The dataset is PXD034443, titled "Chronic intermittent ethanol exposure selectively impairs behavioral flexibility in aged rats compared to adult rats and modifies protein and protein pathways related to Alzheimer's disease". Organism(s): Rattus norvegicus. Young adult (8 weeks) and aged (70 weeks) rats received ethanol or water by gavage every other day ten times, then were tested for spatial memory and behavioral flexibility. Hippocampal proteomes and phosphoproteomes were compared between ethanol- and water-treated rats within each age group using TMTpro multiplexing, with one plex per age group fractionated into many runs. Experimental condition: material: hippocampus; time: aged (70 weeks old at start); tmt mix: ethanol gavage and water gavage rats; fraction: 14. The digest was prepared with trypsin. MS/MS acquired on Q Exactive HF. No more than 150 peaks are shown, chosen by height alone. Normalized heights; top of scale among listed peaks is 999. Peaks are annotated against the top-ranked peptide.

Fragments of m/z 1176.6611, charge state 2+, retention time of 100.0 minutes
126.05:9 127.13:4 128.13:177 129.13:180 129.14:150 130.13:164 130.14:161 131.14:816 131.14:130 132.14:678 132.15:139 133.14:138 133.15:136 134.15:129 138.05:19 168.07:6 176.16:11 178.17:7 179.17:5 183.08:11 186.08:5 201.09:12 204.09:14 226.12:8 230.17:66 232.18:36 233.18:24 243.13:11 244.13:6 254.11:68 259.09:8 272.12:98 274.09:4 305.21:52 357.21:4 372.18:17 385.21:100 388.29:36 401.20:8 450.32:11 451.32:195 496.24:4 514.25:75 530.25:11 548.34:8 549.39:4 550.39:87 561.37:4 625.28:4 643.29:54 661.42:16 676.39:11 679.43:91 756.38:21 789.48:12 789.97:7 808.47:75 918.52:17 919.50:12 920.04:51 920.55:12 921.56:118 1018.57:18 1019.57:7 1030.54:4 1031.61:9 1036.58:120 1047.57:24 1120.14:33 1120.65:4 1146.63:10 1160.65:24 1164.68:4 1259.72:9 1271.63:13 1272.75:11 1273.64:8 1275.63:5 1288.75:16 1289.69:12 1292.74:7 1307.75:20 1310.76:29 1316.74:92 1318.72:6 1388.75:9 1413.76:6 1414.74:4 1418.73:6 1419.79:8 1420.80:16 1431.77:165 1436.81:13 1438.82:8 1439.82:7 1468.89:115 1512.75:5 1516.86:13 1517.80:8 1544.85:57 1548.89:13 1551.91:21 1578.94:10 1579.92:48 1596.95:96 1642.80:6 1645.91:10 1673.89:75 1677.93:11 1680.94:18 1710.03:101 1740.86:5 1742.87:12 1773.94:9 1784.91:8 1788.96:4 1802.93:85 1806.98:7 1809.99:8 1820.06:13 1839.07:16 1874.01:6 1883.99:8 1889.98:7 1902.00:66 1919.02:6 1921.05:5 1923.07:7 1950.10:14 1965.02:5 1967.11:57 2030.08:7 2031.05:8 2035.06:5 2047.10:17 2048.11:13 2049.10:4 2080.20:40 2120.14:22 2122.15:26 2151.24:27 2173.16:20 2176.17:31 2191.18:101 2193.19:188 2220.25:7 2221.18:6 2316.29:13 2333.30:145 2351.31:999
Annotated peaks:
- 451.32: y1
- 550.39: y2
- 679.43: y3
- 808.47: y4
- 921.56: y5
- 1036.58: y6
- 1468.89: y7
- 1596.95: y8
- 1710.03: y9
- 1839.07: y10
- 920.04: y10²⁺
- 1120.14: y14²⁺
- 201.09: b2
- 272.12: b3
- 385.21: b4
- 514.25: b5
- 643.29: b6
- 756.38: b7
- 1316.74: b9
- 1431.77: b10
- 1544.85: b11
- 1673.89: b12
- 1802.93: b13
- 1902.00: b14
- 661.42: y3-H2O
- 1018.57: y6-H2O
- 1578.94: y8-H2O
- 1579.92: y8-NH3
- 789.97: y8-H2O²⁺
- 1950.10: y11-H2O
- 183.08: b2-H2O
- 254.11: b3-H2O
- 496.24: b5-H2O
- 625.28: b6-H2O
- 1413.76: b10-H2O
- 1784.91: b13-H2O
- 1883.99: b14-H2O
- 244.13: a3
- 357.21: a4
- 1288.75: a9
- 1516.86: a11
- 1645.91: a12
- 1874.01: a14
- 243.13: internal LE
- 259.09: internal EE
- 372.18: internal LEE
- 401.20: internal SALE
- 548.34: internal K(tmtpro)D
- 561.37: internal QK(tmtpro)
- 676.39: internal QK(tmtpro)D
- 789.48: internal LQK(tmtpro)D
- 305.21: tag ion
- 127.13: reporter ion
- 128.13: reporter ion
- 129.13: reporter ion
- 129.14: reporter ion
- 130.13: reporter ion
- 130.14: reporter ion
- 131.14: reporter ion
- 131.14: reporter ion
- 132.14: reporter ion
- 132.15: reporter ion
- 133.14: reporter ion
- 133.15: reporter ion
- 134.15: reporter ion
- 920.55: y10²⁺ 13C
- 1120.65: y14²⁺ 13C
Best candidate: (ac)-ASALEELQK(tmtpro)DLEEVK(tmtpro) [99%]
Monoisotopic mass: 2351.3081 Da
Explained intensity: 69%
Bonds covered: 14 of 14
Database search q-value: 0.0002
Protein's organism: Rattus norvegicus
Neutral mass: 2351.308 Da
Stretches of unproven order: none